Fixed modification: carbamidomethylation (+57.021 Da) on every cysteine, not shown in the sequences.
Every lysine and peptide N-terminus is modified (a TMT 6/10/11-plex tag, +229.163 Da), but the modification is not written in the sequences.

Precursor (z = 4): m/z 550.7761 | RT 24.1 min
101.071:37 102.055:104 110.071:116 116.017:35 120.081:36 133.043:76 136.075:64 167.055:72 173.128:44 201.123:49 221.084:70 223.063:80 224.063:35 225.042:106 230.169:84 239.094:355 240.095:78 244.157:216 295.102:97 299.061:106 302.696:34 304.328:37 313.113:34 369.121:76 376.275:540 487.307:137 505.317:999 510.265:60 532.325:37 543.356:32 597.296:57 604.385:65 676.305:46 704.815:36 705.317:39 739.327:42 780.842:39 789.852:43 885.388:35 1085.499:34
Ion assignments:
376.28,y1
505.32,y2
604.39,y3
302.70,y3 2+
1085.50,b7
676.31,b9 2+
704.82,b10 2+
487.31,y2-H2O
244.16,y2-H2O 2+
739.33,b11-H2O 2+
789.85,b12-H2O 2+
173.13,int TV-CO
201.12,int TV
101.07,imm. Q
102.06,imm. E
110.07,imm. H
133.04,imm. C(cam)
136.08,imm. Y
230.17,intact tag
705.32,b10 2+ M+1
Candidates, best first:
- SYSCQVMHEGSTVEK [90%]
Calculated monoisotopic mass: 2199.0706 Da | Bonds covered: 6 of 14 | Protein match: Immunoglobulin lambda-like polypeptide 1 (IGLL1, P15814) | Location: 191-205

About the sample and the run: The sample derives from Homo sapiens. The study asked whether plasma protein N-glycosylation sites can serve as biomarkers for early diagnosis of lung adenocarcinoma. Plasma from stage I lung adenocarcinoma patients and healthy controls was TMT-labelled, enriched for N-glycopeptides and analysed by LC-MS/MS. Only a few fraction runs of one multiplexed set are deposited here. Experimental condition: material: blood plasma; extract: HILIC-enriched N-glycopeptides, deglycosylated with PNGase F; mixed groups: stage I lung adenocarcinoma and healthy controls. The proteins underwent trypsin digestion. The peptide ions were fragmented by HCD; the mass spectrometer was Q Exactive HF.